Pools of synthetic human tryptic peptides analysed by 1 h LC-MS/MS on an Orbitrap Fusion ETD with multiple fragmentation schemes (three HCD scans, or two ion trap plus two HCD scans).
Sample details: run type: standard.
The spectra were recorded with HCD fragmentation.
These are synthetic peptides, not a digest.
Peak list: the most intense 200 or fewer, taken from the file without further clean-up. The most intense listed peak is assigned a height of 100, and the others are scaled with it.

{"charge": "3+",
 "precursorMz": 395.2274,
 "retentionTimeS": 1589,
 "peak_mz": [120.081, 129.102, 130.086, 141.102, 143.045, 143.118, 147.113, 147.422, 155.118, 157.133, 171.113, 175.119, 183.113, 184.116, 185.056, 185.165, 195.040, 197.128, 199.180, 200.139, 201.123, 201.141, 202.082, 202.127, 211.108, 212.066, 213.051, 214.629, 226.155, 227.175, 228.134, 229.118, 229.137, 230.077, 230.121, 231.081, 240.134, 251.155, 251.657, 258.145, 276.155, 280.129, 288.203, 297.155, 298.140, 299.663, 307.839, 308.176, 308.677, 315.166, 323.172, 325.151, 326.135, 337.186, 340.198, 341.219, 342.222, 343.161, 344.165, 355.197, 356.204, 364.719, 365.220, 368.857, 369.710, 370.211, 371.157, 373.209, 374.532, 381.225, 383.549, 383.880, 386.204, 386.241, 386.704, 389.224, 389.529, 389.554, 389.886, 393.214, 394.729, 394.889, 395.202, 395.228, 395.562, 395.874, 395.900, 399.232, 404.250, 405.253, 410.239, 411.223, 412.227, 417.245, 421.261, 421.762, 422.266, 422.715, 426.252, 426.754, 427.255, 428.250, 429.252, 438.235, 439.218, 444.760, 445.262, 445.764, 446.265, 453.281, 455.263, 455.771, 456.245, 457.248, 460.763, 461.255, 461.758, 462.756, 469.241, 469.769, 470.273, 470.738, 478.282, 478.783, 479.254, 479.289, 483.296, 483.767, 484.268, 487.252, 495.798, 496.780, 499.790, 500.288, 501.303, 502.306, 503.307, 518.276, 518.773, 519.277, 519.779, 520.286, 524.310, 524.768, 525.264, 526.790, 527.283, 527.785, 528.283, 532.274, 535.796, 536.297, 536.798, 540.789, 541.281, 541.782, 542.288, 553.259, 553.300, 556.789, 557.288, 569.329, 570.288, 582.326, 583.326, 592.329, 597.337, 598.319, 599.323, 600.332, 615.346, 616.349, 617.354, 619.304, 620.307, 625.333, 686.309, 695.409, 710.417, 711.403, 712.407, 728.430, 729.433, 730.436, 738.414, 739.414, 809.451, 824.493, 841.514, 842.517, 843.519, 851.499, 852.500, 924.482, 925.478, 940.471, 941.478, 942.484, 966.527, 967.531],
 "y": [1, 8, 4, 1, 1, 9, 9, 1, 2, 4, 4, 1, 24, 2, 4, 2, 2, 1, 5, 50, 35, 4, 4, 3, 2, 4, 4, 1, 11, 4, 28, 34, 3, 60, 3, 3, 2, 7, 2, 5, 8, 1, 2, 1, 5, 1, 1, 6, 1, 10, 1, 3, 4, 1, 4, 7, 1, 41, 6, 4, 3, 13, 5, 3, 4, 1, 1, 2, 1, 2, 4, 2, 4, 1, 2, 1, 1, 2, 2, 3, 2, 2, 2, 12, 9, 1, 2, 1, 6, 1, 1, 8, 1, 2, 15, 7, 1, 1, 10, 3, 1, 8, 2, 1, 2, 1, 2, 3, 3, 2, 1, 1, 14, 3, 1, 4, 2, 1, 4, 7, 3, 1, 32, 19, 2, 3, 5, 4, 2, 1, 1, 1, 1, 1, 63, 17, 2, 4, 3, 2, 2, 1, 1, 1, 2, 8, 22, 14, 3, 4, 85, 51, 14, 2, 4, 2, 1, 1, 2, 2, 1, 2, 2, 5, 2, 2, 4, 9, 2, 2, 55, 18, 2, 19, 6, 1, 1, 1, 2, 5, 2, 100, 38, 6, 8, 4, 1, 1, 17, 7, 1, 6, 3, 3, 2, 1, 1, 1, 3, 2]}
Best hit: LDNILNPKEK, probability 0.99
Calculated mass: 1182.6608 Da | Mass error: -0.4 ppm | Intensity explained: 79% | Backbone bonds with an ion: 9 of 9 | Observed mass: 1182.660 Da | Order taken from the database: none
Annotation:
y(1)	147.11
y(2)	276.16
y(3)	404.25
y(4)	501.30
y(4)²⁺	251.16
y(5)	615.35
y(5)²⁺	308.18
y(6)	728.43
y(6)²⁺	364.72
y(7)	841.51
y(7)²⁺	421.26
y(8)²⁺	478.28
y(9)²⁺	535.80
b(2)	229.12
b(3)	343.16
b(4)	456.25
b(5)	569.33
y(1)-H2O	129.10
y(1)-NH3	130.09
y(2)-H2O	258.15
y(3)-H2O	386.24
y(4)-H2O	483.30
y(5)-H2O	597.34
y(5)-NH3	598.32
y(5)-NH3²⁺	299.66
y(6)-H2O	710.42
y(6)-NH3	711.40
y(7)-NH3	824.49
y(8)-NH3²⁺	469.77
y(9)-H2O²⁺	526.79
y(9)-NH3²⁺	527.28
b(2)-H2O	211.11
b(3)-H2O	325.15
b(3)-NH3	326.14
b(4)-H2O	438.24
b(4)-NH3	439.22
a(2)	201.12
a(3)	315.17
a(4)	428.25
precursor-H2O³⁺	389.22
precursor-NH3³⁺	389.55
precursor³⁺	395.23
internal IL-CO	199.18
internal NI-CO	200.14
internal DN-CO	202.08
internal PK	226.16
internal IL	227.18
internal NI	228.13
internal DN	230.08
internal PKE-H2O	337.19
internal NPK	340.20
internal NIL	341.22
internal PKE	355.20
internal LNPK	453.28
internal NILN	455.26
internal NPKE	469.24
internal NI-CO M+1	201.14
a(2) M+1	202.13
internal NI M+1	229.14
b(2) M+1	230.12
internal DN M+1	231.08
y(4)²⁺ M+1	251.66
y(5)²⁺ M+1	308.68
internal NIL M+1	342.22
b(3) M+1	344.17
y(6)²⁺ M+1	365.22
precursor-NH3³⁺ M+1	389.89
precursor³⁺ M+1	395.56
precursor³⁺ M+2	395.90
y(3) M+1	405.25
y(7)²⁺ M+1	421.76
y(7)²⁺ M+2	422.27
a(4) M+1	429.25
b(4) M+1	457.25
y(8)-NH3²⁺ M+1	470.27
y(8)²⁺ M+1	478.78
y(8)²⁺ M+2	479.29
y(4) M+1	502.31
y(4) M+2	503.31
y(9)-NH3²⁺ M+1	527.79
y(9)-NH3²⁺ M+2	528.28
y(9)²⁺ M+1	536.30
y(9)²⁺ M+2	536.80
y(5)-NH3 M+1	599.32
y(5)-NH3 M+2	600.33
y(5) M+1	616.35
y(5) M+2	617.35
y(6)-NH3 M+1	712.41
y(6) M+1	729.43
y(6) M+2	730.44
y(7) M+1	842.52
y(7) M+2	843.52